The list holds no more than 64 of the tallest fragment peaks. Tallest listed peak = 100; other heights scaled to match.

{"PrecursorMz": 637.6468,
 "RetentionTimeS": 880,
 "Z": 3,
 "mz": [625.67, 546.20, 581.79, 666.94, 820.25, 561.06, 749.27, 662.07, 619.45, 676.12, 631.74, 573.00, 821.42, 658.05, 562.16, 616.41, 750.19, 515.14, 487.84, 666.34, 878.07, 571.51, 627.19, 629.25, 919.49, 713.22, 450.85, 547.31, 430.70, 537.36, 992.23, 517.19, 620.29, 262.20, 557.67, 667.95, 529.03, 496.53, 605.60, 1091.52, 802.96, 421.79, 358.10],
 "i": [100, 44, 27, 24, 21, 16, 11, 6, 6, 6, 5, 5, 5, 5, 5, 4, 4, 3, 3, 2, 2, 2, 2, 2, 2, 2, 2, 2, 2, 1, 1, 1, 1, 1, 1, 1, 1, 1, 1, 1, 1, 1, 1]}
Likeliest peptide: (tmt)-QSSGSTTNVASTPSDSR
Assignment confidence: 99%
Formula: C72[13C]4H128N23[15N]O33 | Share of listed intensity explained: 84% | Bond coverage: 5 of 16 | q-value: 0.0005 | From protein: CLIP-associating protein 1 (Clasp1, A0A087WQ31) | Residues: 653-669 | Organism: Mus musculus | Observed mass: 1909.919 Da | Residues whose order the peaks leave open: Q1-S5, T6-V9, P13-R17
Interpreted peaks:
m/z 625.67: b_11^2+
m/z 546.20: b_9^2+
m/z 581.79: b_10^2+
m/z 666.94: b_12-18^2+
m/z 820.25: y_8
m/z 561.06: y_5
m/z 749.27: y_7
m/z 662.07: y_6
m/z 676.12: b_5
m/z 631.74: precursor-18^3+
m/z 821.42: y_8 iso1
m/z 658.05: b_5-18
m/z 562.16: y_5 iso1
m/z 750.19: y_7 iso1
m/z 515.14: b_3-17

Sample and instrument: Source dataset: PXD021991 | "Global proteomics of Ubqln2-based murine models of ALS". Species in the dataset: Homo sapiens and Mus musculus. Conditions of this sample: material: hippocampus; tmt channels: Ubqln2 knockout and wild type littermates mixed; method: TMT10-plex SPS-MS3, Orbitrap Fusion; fraction: 6. The digesting enzyme was trypsin. Fragmentation technique: CID. Fragment m/z values are accurate only to about 0.5.